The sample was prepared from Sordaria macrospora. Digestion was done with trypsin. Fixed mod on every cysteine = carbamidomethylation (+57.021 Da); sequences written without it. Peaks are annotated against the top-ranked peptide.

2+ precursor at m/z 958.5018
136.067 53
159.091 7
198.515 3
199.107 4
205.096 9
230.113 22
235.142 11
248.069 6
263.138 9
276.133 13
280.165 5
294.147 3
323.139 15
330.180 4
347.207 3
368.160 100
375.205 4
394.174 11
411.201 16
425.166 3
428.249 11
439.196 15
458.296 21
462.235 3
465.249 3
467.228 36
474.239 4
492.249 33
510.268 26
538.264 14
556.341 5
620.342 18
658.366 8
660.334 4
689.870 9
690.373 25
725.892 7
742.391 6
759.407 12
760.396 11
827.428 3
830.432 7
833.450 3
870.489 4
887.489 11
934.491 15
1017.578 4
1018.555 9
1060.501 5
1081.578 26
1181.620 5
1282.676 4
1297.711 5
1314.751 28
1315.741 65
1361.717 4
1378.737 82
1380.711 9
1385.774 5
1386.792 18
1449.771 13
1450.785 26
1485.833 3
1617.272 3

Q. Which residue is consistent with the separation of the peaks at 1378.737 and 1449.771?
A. The separation is 71.034, consistent with alanine (A) at residue mass 71.037.

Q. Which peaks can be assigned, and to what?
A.
| m/z | ion |
|---|---|
| 294.147 | y2 +M[Oxidation]K |
| 492.249 | y4 +PT |
| 620.342 | y5 +K |
| 833.450 | y7 +NV |
| 934.491 | y8 +T |
| 1081.578 | y9 +F |
| 1378.737 | y12 +PTV |
| 689.870 | y12^2 |
| 1449.771 | y13 +A |
| 205.096 | b2 +GF |
| 368.160 | b3 +Y |
| 467.228 | b4 +V |
| 538.264 | b5 +A |
| 428.249 | y4-64 |
| 474.239 | y4-18 |
| 556.341 | y5-64 |
| 1361.717 | y12-17 |
| 1385.774 | y13-64 |
| 510.268 | a5 |
| 462.235 | internal VFTN |
| 660.334 | internal PTVFTN |

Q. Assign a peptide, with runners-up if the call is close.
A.
  GFYVAPTVFTNVKPTM[Oxidation]K 0.99

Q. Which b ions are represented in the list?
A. b2, b3, b4 and b5.

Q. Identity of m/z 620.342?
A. Ion y5 is the peak at m/z 620.342: the last 5 residues (KPTMK), charge 1+.